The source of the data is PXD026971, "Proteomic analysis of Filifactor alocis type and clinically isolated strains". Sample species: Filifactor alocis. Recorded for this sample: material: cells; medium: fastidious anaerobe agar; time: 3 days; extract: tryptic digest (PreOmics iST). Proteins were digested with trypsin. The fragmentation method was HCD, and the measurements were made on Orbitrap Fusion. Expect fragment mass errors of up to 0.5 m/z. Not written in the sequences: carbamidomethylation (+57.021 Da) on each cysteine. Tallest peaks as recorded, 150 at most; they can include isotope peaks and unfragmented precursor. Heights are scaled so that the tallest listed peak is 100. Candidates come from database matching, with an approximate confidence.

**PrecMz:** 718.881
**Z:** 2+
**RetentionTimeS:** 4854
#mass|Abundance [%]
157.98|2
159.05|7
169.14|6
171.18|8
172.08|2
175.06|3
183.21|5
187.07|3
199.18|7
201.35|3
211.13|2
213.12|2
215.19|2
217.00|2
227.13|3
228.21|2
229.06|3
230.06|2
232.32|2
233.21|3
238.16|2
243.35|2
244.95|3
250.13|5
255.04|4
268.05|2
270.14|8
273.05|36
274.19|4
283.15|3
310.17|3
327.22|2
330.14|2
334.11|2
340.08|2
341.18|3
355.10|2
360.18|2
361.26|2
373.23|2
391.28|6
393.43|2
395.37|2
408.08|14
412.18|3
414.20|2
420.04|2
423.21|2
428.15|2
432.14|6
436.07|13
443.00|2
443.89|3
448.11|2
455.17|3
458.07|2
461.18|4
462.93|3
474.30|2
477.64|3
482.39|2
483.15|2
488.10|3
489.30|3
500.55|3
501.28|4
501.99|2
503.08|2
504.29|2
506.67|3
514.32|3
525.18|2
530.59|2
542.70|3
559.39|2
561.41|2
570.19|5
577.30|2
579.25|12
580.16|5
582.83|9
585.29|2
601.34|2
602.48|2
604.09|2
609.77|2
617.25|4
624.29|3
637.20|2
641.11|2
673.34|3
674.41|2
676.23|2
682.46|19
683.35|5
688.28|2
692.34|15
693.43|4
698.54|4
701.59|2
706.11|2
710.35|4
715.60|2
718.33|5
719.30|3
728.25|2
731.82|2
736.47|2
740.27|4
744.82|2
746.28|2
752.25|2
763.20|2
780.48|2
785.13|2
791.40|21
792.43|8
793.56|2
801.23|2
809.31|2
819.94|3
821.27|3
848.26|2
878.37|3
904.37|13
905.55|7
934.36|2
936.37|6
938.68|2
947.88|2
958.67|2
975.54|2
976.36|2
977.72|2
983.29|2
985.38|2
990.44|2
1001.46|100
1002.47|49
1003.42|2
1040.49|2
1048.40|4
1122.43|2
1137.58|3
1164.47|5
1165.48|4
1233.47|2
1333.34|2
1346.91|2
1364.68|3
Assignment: TGNYPIVLFAEGR (confidence 99%)
PTMs: none | Monoisotopic mass: 1435.7460 Da | Share of listed intensity explained: 47% | Protein's organism: Filifactor alocis | Measured neutral mass: 1435.747 Da | Residues the ladder does not order: T1-G2, E11-G12
Marked peaks: 159.05 -> b2+, 175.06 -> y1+, 255.04 -> b3-H2O+, 273.05 -> b3+, 361.26 -> y3+, 408.08 -> a4+, 432.14 -> y4+, 436.07 -> b4+, 579.25 -> y5+, 580.16 -> y5+ M+1, 582.83 -> y10++, 692.34 -> y6+, 693.43 -> y6+ M+1, 791.40 -> y7+, 792.43 -> y7+ M+1, 904.37 -> y8+, 905.55 -> y8+ M+1, 1001.46 -> y9+, 1002.47 -> y9+ M+1